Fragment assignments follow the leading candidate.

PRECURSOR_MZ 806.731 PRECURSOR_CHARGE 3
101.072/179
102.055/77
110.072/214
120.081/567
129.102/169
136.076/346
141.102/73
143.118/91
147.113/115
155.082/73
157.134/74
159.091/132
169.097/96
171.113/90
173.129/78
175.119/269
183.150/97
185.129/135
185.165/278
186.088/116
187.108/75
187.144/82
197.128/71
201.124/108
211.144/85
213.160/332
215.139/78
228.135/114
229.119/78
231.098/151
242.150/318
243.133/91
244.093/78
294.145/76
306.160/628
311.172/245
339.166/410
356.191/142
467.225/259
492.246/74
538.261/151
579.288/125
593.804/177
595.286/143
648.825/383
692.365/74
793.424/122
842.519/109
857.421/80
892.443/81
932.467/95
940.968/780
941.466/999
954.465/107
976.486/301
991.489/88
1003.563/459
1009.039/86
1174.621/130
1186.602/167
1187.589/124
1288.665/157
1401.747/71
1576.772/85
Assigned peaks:
m/z 175.119: y(1) +R
m/z 306.160: y(2) +M
m/z 954.465: y(7)
m/z 648.825: y(9)^2 +WR
m/z 892.443: y(14)^2
m/z 940.968: y(15)^2 +P
m/z 976.486: y(16)^2 +A
m/z 339.166: b(3) +[Gln->pyro-Glu]-QNL
m/z 467.225: b(4) +Q
m/z 538.261: b(5) +A
m/z 311.172: a(3)
m/z 356.191: internal NLQ
m/z 101.072: imm Q
m/z 110.072: imm H
m/z 159.091: imm W
m/z 941.466: y(15)^2 13C
Ranked matches:
- [Gln->pyro-Glu]-QNLQAPATVTDWRPWLHDMR (90%)
Modified residues: cyclisation to pyroglutamate on the N-terminus
Calculated monoisotopic mass: 2417.1699 Da
Share of listed intensity explained: 45%
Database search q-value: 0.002
Measured neutral mass: 2417.171 Da
Residues the ladder does not order: Q1-L3, A7-D11, W12-R13, P14-D18

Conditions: Digestion enzyme: trypsin. The mass spectrometer used for acquisition was Q Exactive.